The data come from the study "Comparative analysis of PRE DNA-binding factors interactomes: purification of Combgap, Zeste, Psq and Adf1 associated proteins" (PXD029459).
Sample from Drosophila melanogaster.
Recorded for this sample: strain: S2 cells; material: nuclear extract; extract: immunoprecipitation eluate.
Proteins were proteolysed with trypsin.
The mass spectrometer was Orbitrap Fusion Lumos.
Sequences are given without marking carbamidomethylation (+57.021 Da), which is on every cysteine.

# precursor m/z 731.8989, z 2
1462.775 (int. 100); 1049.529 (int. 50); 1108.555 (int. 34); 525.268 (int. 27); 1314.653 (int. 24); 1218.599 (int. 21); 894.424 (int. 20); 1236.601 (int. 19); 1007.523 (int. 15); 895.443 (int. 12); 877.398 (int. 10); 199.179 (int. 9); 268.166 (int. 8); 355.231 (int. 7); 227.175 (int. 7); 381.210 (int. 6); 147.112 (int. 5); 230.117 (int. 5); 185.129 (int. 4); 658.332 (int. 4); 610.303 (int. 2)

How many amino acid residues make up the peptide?
It contains 13 residues.

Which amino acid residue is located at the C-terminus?
Lysine (K).

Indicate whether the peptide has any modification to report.
No, nothing to report.

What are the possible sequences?
LLQTIQDNGVSFK, 99%

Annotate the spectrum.
y1 = 147.112, a2 = 199.179, b2 = 227.175, b3 = 355.231, y3 = 381.210, y11-NH3(2+) = 610.303, y8-NH3 = 877.398, y8 = 894.424, y10 = 1108.555, y11-H2O = 1218.599, prec = 1462.775